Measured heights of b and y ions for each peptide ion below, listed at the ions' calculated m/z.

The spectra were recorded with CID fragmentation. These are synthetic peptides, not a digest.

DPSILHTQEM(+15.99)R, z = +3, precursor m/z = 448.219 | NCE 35
175.1190:8 <y1>
213.0870:177 <b2>
226.1021:1 <y3++>
290.1314:1 <y4++>
300.1190:46 <b3>
322.1544:39 <y2>
332.1767:14 <b6++>
340.6552:40 <y5++>
382.7005:15 <b7++>
409.1847:62 <y6++>
413.2031:53 <b4>
451.1969:3 <y3>
465.7267:491 <y7++>
511.2511:25 <b9++>
522.2687:107 <y8++>
526.2871:21 <b5>
565.7848:999 <y9++>
579.2555:14 <y4>
614.3112:42 <y10++>
663.3461:21 <b6>
680.3032:32 <y5>
817.3621:8 <y6>
892.4523:1 <b8>
930.4462:1 <y7>

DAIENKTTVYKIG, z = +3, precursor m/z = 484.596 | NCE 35
159.1128:76 <y3++>
187.0713:129 <b2>
189.1234:12 <y2>
240.6445:16 <y4++>
290.1787:70 <y5++>
300.1554:123 <b3>
317.2183:27 <y3>
336.1716:15 <b6++>
340.7025:51 <y6++>
386.6954:88 <b7++>
391.2263:41 <y7++>
429.1980:155 <b4>
437.2193:89 <b8++>
455.2738:60 <y8++>
512.2953:141 <y9++>
543.2409:18 <b5>
568.2852:89 <b10++>
576.8166:597 <y10++>
579.3501:257 <y5>
632.3326:33 <b11++>
633.3586:999 <y11++>
671.3359:50 <b6>
680.3978:121 <y6>
688.8746:31 <b12++>
772.3835:36 <b7>
781.4454:12 <y7>
873.4312:62 <b8>
909.5404:1 <y8>
972.4996:6 <b9>
1023.5833:1 <y9>
1135.5630:2 <b10>

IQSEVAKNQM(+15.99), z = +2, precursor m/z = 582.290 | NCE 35
166.0532:27 <y1>
242.1499:380 <b2>
294.1118:92 <y2>
329.1819:79 <b3>
353.6812:6 <y6++>
408.1548:122 <y3>
418.2025:3 <y7++>
435.7376:1 <b8++>
458.2245:210 <b4>
461.7186:11 <y8++>
499.7669:73 <b9++>
525.7479:212 <y9++>
536.2497:379 <y4>
557.2930:254 <b5>
607.2868:907 <y5>
628.3301:123 <b6>
706.3552:768 <y6>
756.4250:78 <b7>
835.3978:202 <y7>
870.4680:57 <b8>
922.4299:999 <y8>
998.5266:176 <b9>

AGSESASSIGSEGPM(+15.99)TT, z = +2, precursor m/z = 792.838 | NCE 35
345.1405:92 <b4>
432.1725:32 <b5>
465.2014:263 <y4>
503.2096:237 <b6>
522.2228:151 <y5>
590.2416:289 <b7>
651.2654:42 <y6>
677.2737:345 <b8>
738.2974:320 <y7>
790.3577:77 <b9>
847.3792:232 <b10>
908.4030:184 <y9>
934.4113:255 <b11>
995.4350:126 <y10>
1063.4539:999 <b12>
1082.4670:287 <y11>
1120.4753:467 <b13>
1153.5042:58 <y12>

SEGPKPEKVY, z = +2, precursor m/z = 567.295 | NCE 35
182.0812:42 <y1>
217.0819:76 <b2>
250.1292:1 <b5++>
274.1034:26 <b3>
281.1496:118 <y2>
363.1768:1 <b7++>
371.1561:3 <b4>
382.2211:8 <y6++>
409.2445:26 <y3>
427.2243:44 <b8++>
430.7475:12 <y7++>
459.2582:379 <y8++>
476.7585:999 <b9++>
499.2511:32 <b5>
523.7795:8 <y9++>
538.2871:5 <y4>
596.3038:3 <b6>
635.3399:57 <y5>
725.3464:83 <b7>
763.4349:4 <y6>
853.4414:362 <b8>
860.4876:15 <y7>
917.5091:36 <y8>
952.5098:41 <b9>
1046.5516:1 <y9>

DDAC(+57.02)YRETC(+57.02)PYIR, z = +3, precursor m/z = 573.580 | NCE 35
175.1190:110 <y1>
226.1368:52 <y3++>
231.0612:144 <b2>
274.6632:134 <y4++>
288.2030:59 <y2>
302.0983:49 <b3>
354.6785:57 <y5++>
391.1503:64 <b6++>
405.2024:58 <y6++>
451.2664:96 <y3>
455.6716:41 <b7++>
462.1289:173 <b4>
506.1955:301 <b8++>
547.7742:544 <y8++>
548.3191:999 <y4>
586.2108:270 <b9++>
625.1923:94 <b5>
629.3058:640 <y9++>
634.7372:84 <b10++>
708.3497:251 <y5>
709.3212:926 <y10++>
716.2688:114 <b11++>
744.8398:713 <y11++>
772.8109:173 <b12++>
781.2933:86 <b6>
802.3532:48 <y12++>
809.3975:64 <y6>
910.3359:33 <b7>
938.4400:32 <y7>
1011.3836:38 <b8>
1171.4143:28 <b9>
1268.4670:2 <b10>

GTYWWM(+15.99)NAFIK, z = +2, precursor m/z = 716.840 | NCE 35
260.1969:85 <y2>
322.1397:65 <b3>
407.2653:293 <y3>
463.2336:94 <y7++>
478.3024:92 <y4>
508.2191:232 <b4>
556.2733:356 <y8++>
592.3453:285 <y5>
637.8050:999 <y9++>
688.3288:108 <y10++>
694.2984:277 <b5>
739.3807:465 <y6>
841.3338:145 <b6>
925.4600:996 <y7>
955.3767:37 <b7>
1026.4138:177 <b8>
1111.5393:504 <y8>
1173.4822:160 <b9>
1274.6027:42 <y9>
1286.5663:411 <b10>

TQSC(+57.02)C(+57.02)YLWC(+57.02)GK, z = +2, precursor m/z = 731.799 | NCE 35
204.1343:1 <y2>
230.1135:137 <b2>
317.1456:41 <b3>
364.1649:311 <y3>
477.1762:28 <b4>
493.7148:5 <y7++>
550.2442:537 <y4>
573.7301:16 <y8++>
617.2461:73 <y9++>
637.2068:37 <b5>
663.3283:195 <y5>
681.2754:59 <y10++>
800.2702:55 <b6>
826.3916:134 <y6>
913.3542:139 <b7>
986.4222:204 <y7>
1099.4336:147 <b8>
1146.4529:185 <y8>
1233.4850:999 <y9>
1259.4642:85 <b9>
1316.4857:28 <b10>

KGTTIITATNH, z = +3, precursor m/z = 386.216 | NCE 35
156.0768:42 <y1>
186.0873:6 <y3++>
186.1237:6 <b2>
221.6059:98 <y4++>
251.1552:37 <b5++>
270.1197:41 <y2>
272.1297:829 <y5++>
287.1714:12 <b3>
307.6972:999 <b6++>
328.6718:512 <y6++>
358.2211:876 <b7++>
371.1674:630 <y3>
385.2138:7 <y7++>
388.2191:3 <b4>
393.7396:66 <b8++>
435.7376:48 <y8++>
442.2045:378 <y4>
444.2635:67 <b9++>
501.2849:985 <b10++>
501.3031:985 <b5>
514.7722:30 <y10++>
543.2521:895 <y5>
614.3872:527 <b6>
656.3362:73 <y6>
715.4349:61 <b7>
769.4203:2 <y7>
786.4720:13 <b8>

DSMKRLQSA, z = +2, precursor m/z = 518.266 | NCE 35
177.0870:19 <y2>
203.0663:20 <b2>
305.1456:12 <y3>
309.6550:12 <b5++>
334.1067:22 <b3>
351.7165:61 <y6++>
366.1971:13 <b6++>
417.2367:173 <y7++>
418.2296:39 <y4>
430.2263:84 <b7++>
460.7527:999 <y8++>
462.2017:40 <b4>
473.7424:488 <b8++>
574.3307:129 <y5>
618.3028:31 <b5>
702.4257:122 <y6>
731.3868:36 <b6>
833.4662:43 <y7>
859.4454:37 <b7>
946.4775:5 <b8>

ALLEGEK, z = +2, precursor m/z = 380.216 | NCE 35
147.1128:49 <y1>
185.1284:667 <b2>
276.1554:14 <y2>
288.1554:52 <y5++>
298.2125:45 <b3>
333.1768:33 <y3>
427.2551:22 <b4>
462.2195:95 <y4>
484.2766:7 <b5>
575.3035:999 <y5>
613.3192:33 <b6>
688.3876:23 <y6>